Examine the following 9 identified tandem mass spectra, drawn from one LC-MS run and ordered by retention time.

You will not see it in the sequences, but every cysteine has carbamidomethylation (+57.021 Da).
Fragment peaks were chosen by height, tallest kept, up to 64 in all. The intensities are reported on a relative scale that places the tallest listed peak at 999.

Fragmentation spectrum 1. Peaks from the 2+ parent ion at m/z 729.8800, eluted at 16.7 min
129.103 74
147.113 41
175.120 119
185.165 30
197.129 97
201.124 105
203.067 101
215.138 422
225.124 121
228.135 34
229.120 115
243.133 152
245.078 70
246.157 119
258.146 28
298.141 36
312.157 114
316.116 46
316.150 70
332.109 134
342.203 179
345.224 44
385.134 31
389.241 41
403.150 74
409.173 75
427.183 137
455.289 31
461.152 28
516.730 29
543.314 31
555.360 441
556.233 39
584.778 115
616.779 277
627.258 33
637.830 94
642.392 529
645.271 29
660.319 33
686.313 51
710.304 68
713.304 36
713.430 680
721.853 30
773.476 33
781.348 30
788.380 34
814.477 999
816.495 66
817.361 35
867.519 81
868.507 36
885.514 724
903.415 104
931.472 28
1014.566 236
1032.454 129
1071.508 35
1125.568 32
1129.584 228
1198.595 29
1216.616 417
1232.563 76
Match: ELSDQ[Deamidated]ATASPIVAR - 99%
Peak assignments:
129.103 74 ?
147.113 41 ?
175.120 119 y1
185.165 30 ?
197.129 97 ?
201.124 105 internal LS
203.067 101 internal SD
215.138 422 a2
225.124 121 b2-H2O
228.135 34 ?
229.120 115 ?
243.133 152 b2
245.078 70 internal DQ[Deamidated]
246.157 119 y2
258.146 28 ?
298.141 36 internal LSD-H2O
312.157 114 b3-H2O
316.116 46 internal DQ[Deamidated]A
316.150 70 internal LSD
332.109 134 internal SDQ[Deamidated]
342.203 179 ?
345.224 44 y3
385.134 31 ?
389.241 41 ?
403.150 74 ?
409.173 75 ?
427.183 137 b4-H2O
455.289 31 ?
461.152 28 ?
516.730 29 ?
543.314 31 ?
555.360 441 y5
556.233 39 ?
584.778 115 ?
616.779 277 ?
627.258 33 b6-H2O
637.830 94 ?
642.392 529 y6
645.271 29 b6
660.319 33 ?
686.313 51 ?
710.304 68 ?
713.304 36 ?
713.430 680 y7
721.853 30 ?
773.476 33 ?
781.348 30 ?
788.380 34 ?
814.477 999 y8
816.495 66 ?
817.361 35 b8
867.519 81 ?
868.507 36 ?
885.514 724 y9
903.415 104 ?
931.472 28 ?
1014.566 236 y10
1032.454 129 ?
1071.508 35 ?
1125.568 32 ?
1129.584 228 y11
1198.595 29 y12-H2O
1216.616 417 y12
1232.563 76 ?

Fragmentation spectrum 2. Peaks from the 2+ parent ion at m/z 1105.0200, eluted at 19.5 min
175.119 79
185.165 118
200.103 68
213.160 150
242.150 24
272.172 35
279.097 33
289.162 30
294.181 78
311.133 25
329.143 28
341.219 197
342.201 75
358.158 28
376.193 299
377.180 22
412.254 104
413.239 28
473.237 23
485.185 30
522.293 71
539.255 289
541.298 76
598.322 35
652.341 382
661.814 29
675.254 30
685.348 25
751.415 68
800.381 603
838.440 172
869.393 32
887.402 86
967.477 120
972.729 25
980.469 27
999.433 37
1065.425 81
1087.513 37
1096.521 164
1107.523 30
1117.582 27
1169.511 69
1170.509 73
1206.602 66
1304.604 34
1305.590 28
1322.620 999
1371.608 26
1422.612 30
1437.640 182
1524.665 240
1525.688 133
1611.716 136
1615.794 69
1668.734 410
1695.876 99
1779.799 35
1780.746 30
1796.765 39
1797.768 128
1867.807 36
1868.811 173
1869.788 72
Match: VLQAQ[Deamidated]GSSDPEEESVLYSNR - 99%
Peak assignments:
175.119 79 y1
185.165 118 a2
200.103 68 internal QA
213.160 150 b2
242.150 24 internal LQ
272.172 35 ?
279.097 33 ?
289.162 30 y2
294.181 78 ?
311.133 25 ?
329.143 28 internal QAQ[Deamidated]
341.219 197 b3
342.201 75 ?
358.158 28 ?
376.193 299 y3
377.180 22 ?
412.254 104 b4
413.239 28 ?
473.237 23 ?
485.185 30 internal PEEE
522.293 71 ?
539.255 289 y4
541.298 76 b5
598.322 35 b6
652.341 382 y5
661.814 29 y11^2
675.254 30 ?
685.348 25 b7
751.415 68 y6
800.381 603 ?
838.440 172 y7
869.393 32 b9-H2O
887.402 86 b9
967.477 120 y8
972.729 25 ?
980.469 27 ?
999.433 37 ?
1065.425 81 ?
1087.513 37 ?
1096.521 164 y9
1107.523 30 ?
1117.582 27 ?
1169.511 69 ?
1170.509 73 ?
1206.602 66 ?
1304.604 34 y11-H2O
1305.590 28 y11-NH3
1322.620 999 y11
1371.608 26 b13
1422.612 30 ?
1437.640 182 y12
1524.665 240 y13
1525.688 133 ?
1611.716 136 y14
1615.794 69 ?
1668.734 410 y15
1695.876 99 ?
1779.799 35 ?
1780.746 30 y16-NH3
1796.765 39 ?
1797.768 128 y16
1867.807 36 ?
1868.811 173 y17
1869.788 72 ?

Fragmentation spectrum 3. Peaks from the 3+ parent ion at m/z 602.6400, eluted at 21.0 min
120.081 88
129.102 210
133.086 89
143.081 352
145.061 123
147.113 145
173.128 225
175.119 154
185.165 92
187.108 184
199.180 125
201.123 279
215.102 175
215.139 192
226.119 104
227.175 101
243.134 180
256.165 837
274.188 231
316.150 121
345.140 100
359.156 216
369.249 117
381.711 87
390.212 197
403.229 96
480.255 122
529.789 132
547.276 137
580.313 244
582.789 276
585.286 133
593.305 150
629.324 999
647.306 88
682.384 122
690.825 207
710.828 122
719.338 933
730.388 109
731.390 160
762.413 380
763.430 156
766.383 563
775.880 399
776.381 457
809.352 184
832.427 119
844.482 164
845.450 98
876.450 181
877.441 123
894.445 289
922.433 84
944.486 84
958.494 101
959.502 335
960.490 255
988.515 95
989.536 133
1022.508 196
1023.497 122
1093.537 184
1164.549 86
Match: [Carbamyl]-VILGSEAAQQHPEEVR - 99%
Peak assignments:
120.081 88 ?
129.102 210 ?
133.086 89 ?
143.081 352 b1
145.061 123 internal GS
147.113 145 ?
173.128 225 ?
175.119 154 y1
185.165 92 ?
187.108 184 ?
199.180 125 internal IL-CO
201.123 279 ?
215.102 175 ?
215.139 192 ?
226.119 104 ?
227.175 101 internal IL
243.134 180 ?
256.165 837 b2
274.188 231 y2
316.150 121 ?
345.140 100 internal GSEA
359.156 216 internal SEAA
369.249 117 b3
381.711 87 ?
390.212 197 ?
403.229 96 y3
480.255 122 ?
529.789 132 ?
547.276 137 y9^2
580.313 244 ?
582.789 276 y10^2
585.286 133 ?
593.305 150 ?
629.324 999 y5
647.306 88 y11^2
682.384 122 ?
690.825 207 y12^2
710.828 122 y13-NH3^2
719.338 933 y13^2
730.388 109 ?
731.390 160 ?
762.413 380 ?
763.430 156 ?
766.383 563 y6
775.880 399 y14^2
776.381 457 y14^2+i
809.352 184 ?
832.427 119 y15^2
844.482 164 ?
845.450 98 ?
876.450 181 ?
877.441 123 ?
894.445 289 y7
922.433 84 ?
944.486 84 ?
958.494 101 ?
959.502 335 ?
960.490 255 ?
988.515 95 ?
989.536 133 ?
1022.508 196 y8
1023.497 122 ?
1093.537 184 y9
1164.549 86 ?

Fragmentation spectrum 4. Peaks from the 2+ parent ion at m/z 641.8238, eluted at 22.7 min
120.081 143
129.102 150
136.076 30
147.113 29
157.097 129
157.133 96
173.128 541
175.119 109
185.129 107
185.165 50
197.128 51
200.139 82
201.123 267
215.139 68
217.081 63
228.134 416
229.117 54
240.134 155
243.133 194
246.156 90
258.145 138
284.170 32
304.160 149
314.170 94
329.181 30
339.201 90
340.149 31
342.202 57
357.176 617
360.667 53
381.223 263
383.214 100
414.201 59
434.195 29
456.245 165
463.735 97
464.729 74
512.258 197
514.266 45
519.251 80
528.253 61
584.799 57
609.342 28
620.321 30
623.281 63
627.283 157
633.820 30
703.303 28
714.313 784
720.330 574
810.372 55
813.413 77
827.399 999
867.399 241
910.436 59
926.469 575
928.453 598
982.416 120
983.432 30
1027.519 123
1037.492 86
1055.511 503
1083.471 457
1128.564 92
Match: [Carbamyl]-AIEVLSDEHAR - 99%
Peak assignments:
120.081 143 ?
129.102 150 ?
136.076 30 ?
147.113 29 ?
157.097 129 ?
157.133 96 ?
173.128 541 internal LS-CO
175.119 109 y1
185.129 107 ?
185.165 50 ?
197.128 51 ?
200.139 82 a2
201.123 267 internal LS
215.139 68 internal IE-CO
217.081 63 ?
228.134 416 b2
229.117 54 internal EV
240.134 155 ?
243.133 194 internal IE
246.156 90 y2
258.145 138 ?
284.170 32 ?
304.160 149 ?
314.170 94 ?
329.181 30 a3
339.201 90 ?
340.149 31 ?
342.202 57 internal IEV
357.176 617 b3
360.667 53 ?
381.223 263 ?
383.214 100 y3
414.201 59 y7^2
434.195 29 ?
456.245 165 b4
463.735 97 y8^2
464.729 74 ?
512.258 197 y4
514.266 45 ?
519.251 80 b9^2
528.253 61 y9^2
584.799 57 y10^2
609.342 28 ?
620.321 30 ?
623.281 63 ?
627.283 157 y5
633.820 30 ?
703.303 28 ?
714.313 784 y6
720.330 574 ?
810.372 55 y7-NH3
813.413 77 ?
827.399 999 y7
867.399 241 ?
910.436 59 ?
926.469 575 y8
928.453 598 ?
982.416 120 ?
983.432 30 ?
1027.519 123 ?
1037.492 86 b9
1055.511 503 y9
1083.471 457 ?
1128.564 92 ?

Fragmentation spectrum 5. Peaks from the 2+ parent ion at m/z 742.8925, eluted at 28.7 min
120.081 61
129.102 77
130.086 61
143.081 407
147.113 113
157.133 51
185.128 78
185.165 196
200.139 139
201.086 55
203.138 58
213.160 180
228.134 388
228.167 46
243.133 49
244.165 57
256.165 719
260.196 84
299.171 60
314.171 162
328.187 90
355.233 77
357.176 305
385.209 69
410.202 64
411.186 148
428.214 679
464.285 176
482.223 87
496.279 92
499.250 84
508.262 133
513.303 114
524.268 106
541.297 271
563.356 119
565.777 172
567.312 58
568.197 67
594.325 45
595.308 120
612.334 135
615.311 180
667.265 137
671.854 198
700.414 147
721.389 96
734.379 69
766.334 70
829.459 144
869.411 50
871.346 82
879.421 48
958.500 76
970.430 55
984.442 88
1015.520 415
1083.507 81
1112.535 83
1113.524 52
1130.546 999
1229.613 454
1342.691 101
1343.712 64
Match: [Carbamyl]-VLVDGEEHVGFLK - 99%
Peak assignments:
120.081 61 Imm-F
129.102 77 y1-H2O
130.086 61 y1-NH3
143.081 407 b1
147.113 113 y1
157.133 51 ?
185.128 78 ?
185.165 196 internal LV-CO
200.139 139 ?
201.086 55 ?
203.138 58 ?
213.160 180 internal LV
228.134 388 ?
228.167 46 a2
243.133 49 ?
244.165 57 ?
256.165 719 b2
260.196 84 y2
299.171 60 ?
314.171 162 ?
328.187 90 internal LVD
355.233 77 b3
357.176 305 ?
385.209 69 internal LVDG
410.202 64 ?
411.186 148 ?
428.214 679 ?
464.285 176 y4
482.223 87 ?
496.279 92 ?
499.250 84 ?
508.262 133 y9^2
513.303 114 ?
524.268 106 ?
541.297 271 ?
563.356 119 y5
565.777 172 y10^2
567.312 58 ?
568.197 67 ?
594.325 45 ?
595.308 120 ?
612.334 135 ?
615.311 180 y11^2
667.265 137 ?
671.854 198 y12^2
700.414 147 y6
721.389 96 ?
734.379 69 precursor-NH3^2
766.334 70 ?
829.459 144 y7
869.411 50 ?
871.346 82 ?
879.421 48 ?
958.500 76 y8
970.430 55 ?
984.442 88 ?
1015.520 415 y9
1083.507 81 ?
1112.535 83 y10-H2O
1113.524 52 y10-NH3
1130.546 999 y10
1229.613 454 y11
1342.691 101 y12
1343.712 64 ?

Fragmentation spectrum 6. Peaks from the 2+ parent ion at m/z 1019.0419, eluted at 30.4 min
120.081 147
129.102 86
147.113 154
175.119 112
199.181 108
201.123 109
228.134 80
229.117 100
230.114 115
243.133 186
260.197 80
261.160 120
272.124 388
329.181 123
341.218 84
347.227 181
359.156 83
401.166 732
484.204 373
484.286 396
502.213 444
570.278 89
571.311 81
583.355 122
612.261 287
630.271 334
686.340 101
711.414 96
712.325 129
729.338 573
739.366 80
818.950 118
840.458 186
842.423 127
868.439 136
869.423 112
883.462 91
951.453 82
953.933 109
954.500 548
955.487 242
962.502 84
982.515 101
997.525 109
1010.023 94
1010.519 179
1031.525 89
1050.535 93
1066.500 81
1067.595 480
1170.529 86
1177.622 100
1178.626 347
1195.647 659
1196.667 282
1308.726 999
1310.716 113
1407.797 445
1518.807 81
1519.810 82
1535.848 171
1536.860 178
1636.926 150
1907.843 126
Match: [Carbamyl]-DLETQVIQLNEQVHSLK - 90%
Peak assignments:
120.081 147 ?
129.102 86 y1-H2O
147.113 154 y1
175.119 112 ?
199.181 108 ?
201.123 109 internal SL
228.134 80 internal QV
229.117 100 ?
230.114 115 internal TQ
243.133 186 internal LE
260.197 80 y2
261.160 120 ?
272.124 388 b2
329.181 123 internal TQV
341.218 84 internal QVI
347.227 181 y3
359.156 83 internal ETQ
401.166 732 b3
484.204 373 b4-H2O
484.286 396 y4
502.213 444 b4
570.278 89 ?
571.311 81 ?
583.355 122 y5
612.261 287 b5-H2O
630.271 334 b5
686.340 101 ?
711.414 96 y6
712.325 129 ?
729.338 573 b6
739.366 80 ?
818.950 118 y14^2
840.458 186 y7
842.423 127 b7
868.439 136 ?
869.423 112 ?
883.462 91 ?
951.453 82 ?
953.933 109 ?
954.500 548 y8
955.487 242 ?
962.502 84 ?
982.515 101 ?
997.525 109 ?
1010.023 94 precursor-H2O^2
1010.519 179 precursor-NH3^2
1031.525 89 ?
1050.535 93 ?
1066.500 81 ?
1067.595 480 y9
1170.529 86 ?
1177.622 100 y10-H2O
1178.626 347 y10-NH3
1195.647 659 y10
1196.667 282 ?
1308.726 999 y11
1310.716 113 ?
1407.797 445 y12
1518.807 81 y13-NH3
1519.810 82 y13-NH3+i
1535.848 171 y13
1536.860 178 y13+i
1636.926 150 ?
1907.843 126 ?

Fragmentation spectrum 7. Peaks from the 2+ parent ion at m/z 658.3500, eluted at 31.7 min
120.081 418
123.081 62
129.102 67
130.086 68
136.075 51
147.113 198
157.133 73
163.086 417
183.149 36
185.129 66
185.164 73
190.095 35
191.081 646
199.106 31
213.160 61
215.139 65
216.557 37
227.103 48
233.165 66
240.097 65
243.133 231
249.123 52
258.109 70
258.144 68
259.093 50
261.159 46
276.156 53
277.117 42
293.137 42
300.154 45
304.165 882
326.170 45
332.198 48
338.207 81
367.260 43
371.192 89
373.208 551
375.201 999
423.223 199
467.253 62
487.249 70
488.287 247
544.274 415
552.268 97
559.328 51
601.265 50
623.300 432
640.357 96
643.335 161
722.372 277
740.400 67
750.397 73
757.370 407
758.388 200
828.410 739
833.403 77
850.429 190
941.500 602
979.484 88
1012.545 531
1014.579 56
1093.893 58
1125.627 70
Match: [Carbamyl]-FIALANVGNPEK - 90%
Peak assignments:
120.081 418 Imm-F
123.081 62 ?
129.102 67 y1-H2O
130.086 68 y1-NH3
136.075 51 ?
147.113 198 y1
157.133 73 internal IA-CO
163.086 417 a1
183.149 36 ?
185.129 66 internal IA
185.164 73 ?
190.095 35 ?
191.081 646 b1
199.106 31 internal PE-CO
213.160 61 ?
215.139 65 ?
216.557 37 ?
227.103 48 internal PE
233.165 66 ?
240.097 65 ?
243.133 231 ?
249.123 52 ?
258.109 70 ?
258.144 68 y2-H2O
259.093 50 ?
261.159 46 ?
276.156 53 y2
277.117 42 ?
293.137 42 ?
300.154 45 ?
304.165 882 b2
326.170 45 ?
332.198 48 ?
338.207 81 ?
367.260 43 ?
371.192 89 ?
373.208 551 y3
375.201 999 b3
423.223 199 ?
467.253 62 ?
487.249 70 y4
488.287 247 b4
544.274 415 y5
552.268 97 ?
559.328 51 b5
601.265 50 ?
623.300 432 ?
640.357 96 ?
643.335 161 y6
722.372 277 ?
740.400 67 ?
750.397 73 ?
757.370 407 y7
758.388 200 ?
828.410 739 y8
833.403 77 ?
850.429 190 ?
941.500 602 y9
979.484 88 ?
1012.545 531 y10
1014.579 56 ?
1093.893 58 ?
1125.627 70 y11

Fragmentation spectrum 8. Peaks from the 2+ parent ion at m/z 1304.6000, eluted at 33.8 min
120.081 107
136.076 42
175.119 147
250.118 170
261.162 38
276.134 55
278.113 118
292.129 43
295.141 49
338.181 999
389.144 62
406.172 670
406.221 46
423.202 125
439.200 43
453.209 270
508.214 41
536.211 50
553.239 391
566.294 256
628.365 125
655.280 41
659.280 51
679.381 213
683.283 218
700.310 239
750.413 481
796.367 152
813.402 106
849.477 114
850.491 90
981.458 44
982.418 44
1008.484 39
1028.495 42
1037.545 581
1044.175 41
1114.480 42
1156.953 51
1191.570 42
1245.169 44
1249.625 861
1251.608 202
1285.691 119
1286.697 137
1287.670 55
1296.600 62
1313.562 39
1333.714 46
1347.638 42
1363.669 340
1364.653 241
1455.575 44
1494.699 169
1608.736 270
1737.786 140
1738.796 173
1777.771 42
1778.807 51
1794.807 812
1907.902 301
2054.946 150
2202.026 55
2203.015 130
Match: NYQFFIGENMNPDGMVALLDYR isolated at M+1 - 90%
Peak assignments:
120.081 107 Imm-F
136.076 42 Imm-Y
175.119 147 y1
250.118 170 a2
261.162 38 ?
276.134 55 internal QF
278.113 118 b2
292.129 43 internal YQ
295.141 49 internal FF
338.181 999 y2
389.144 62 b3-NH3
406.172 670 b3
406.221 46 ?
423.202 125 internal QFF
439.200 43 internal YQF
453.209 270 y3
508.214 41 ?
536.211 50 b4-NH3
553.239 391 b4
566.294 256 y4
628.365 125 ?
655.280 41 ?
659.280 51 ?
679.381 213 y5
683.283 218 b5-NH3
700.310 239 b5
750.413 481 y6
796.367 152 b6-NH3
813.402 106 b6
849.477 114 y7
850.491 90 ?
981.458 44 b8-H2O
982.418 44 b8-NH3
1008.484 39 ?
1028.495 42 ?
1037.545 581 y9
1044.175 41 ?
1114.480 42 ?
1156.953 51 ?
1191.570 42 ?
1245.169 44 ?
1249.625 861 y11
1251.608 202 ?
1285.691 119 ?
1286.697 137 ?
1287.670 55 ?
1296.600 62 ?
1313.562 39 ?
1333.714 46 ?
1347.638 42 ?
1363.669 340 y12
1364.653 241 ?
1455.575 44 ?
1494.699 169 y13
1608.736 270 y14
1737.786 140 y15
1738.796 173 y15+i
1777.771 42 y16-NH3
1778.807 51 ?
1794.807 812 y16
1907.902 301 y17
2054.946 150 y18
2202.026 55 y19
2203.015 130 y19+i

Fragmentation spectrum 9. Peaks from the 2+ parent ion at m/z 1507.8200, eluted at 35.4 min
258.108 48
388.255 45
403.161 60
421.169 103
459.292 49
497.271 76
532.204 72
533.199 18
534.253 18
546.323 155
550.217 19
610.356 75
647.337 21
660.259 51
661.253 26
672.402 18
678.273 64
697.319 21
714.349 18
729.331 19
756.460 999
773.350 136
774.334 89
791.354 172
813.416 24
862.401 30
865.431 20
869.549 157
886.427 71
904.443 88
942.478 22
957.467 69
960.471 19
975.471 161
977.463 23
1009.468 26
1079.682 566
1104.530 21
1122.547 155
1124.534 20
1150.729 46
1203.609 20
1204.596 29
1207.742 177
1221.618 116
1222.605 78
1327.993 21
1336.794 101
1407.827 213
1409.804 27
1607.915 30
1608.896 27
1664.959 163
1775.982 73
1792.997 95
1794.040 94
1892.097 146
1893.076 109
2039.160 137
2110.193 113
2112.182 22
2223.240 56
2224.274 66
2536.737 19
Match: EQYEQILAFVQGTVAEGAPIIPISAQLK isolated at M+1 - 90%
Peak assignments:
258.108 48 b2
388.255 45 y3
403.161 60 b3-H2O
421.169 103 b3
459.292 49 y4
497.271 76 internal PISAQ
532.204 72 b4-H2O
533.199 18 ?
534.253 18 internal YEQI
546.323 155 y5
550.217 19 b4
610.356 75 internal PISAQL
647.337 21 ?
660.259 51 b5-H2O
661.253 26 b5-NH3
672.402 18 ?
678.273 64 b5
697.319 21 ?
714.349 18 ?
729.331 19 ?
756.460 999 y7
773.350 136 b6-H2O
774.334 89 b6-NH3
791.354 172 b6
813.416 24 ?
862.401 30 ?
865.431 20 ?
869.549 157 y8
886.427 71 b7-H2O
904.443 88 b7
942.478 22 ?
957.467 69 b8-H2O
960.471 19 ?
975.471 161 b8
977.463 23 ?
1009.468 26 ?
1079.682 566 y10
1104.530 21 b9-H2O
1122.547 155 b9
1124.534 20 ?
1150.729 46 y11
1203.609 20 b10-H2O
1204.596 29 b10-NH3
1207.742 177 y12
1221.618 116 b10
1222.605 78 ?
1327.993 21 ?
1336.794 101 y13
1407.827 213 y14
1409.804 27 ?
1607.915 30 y16
1608.896 27 ?
1664.959 163 y17
1775.982 73 y18-NH3
1792.997 95 y18
1794.040 94 ?
1892.097 146 y19
1893.076 109 ?
2039.160 137 y20
2110.193 113 y21
2112.182 22 ?
2223.240 56 y22
2224.274 66 ?
2536.737 19 ?

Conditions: Taxonomy: Homo sapiens. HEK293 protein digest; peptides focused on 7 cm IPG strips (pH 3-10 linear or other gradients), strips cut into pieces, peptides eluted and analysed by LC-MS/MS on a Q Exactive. Conditions of this sample: run type: fraction series; strain: HEK293; material: cells; fraction: 05. The proteins were cleaved with trypsin. Fragmented using HCD.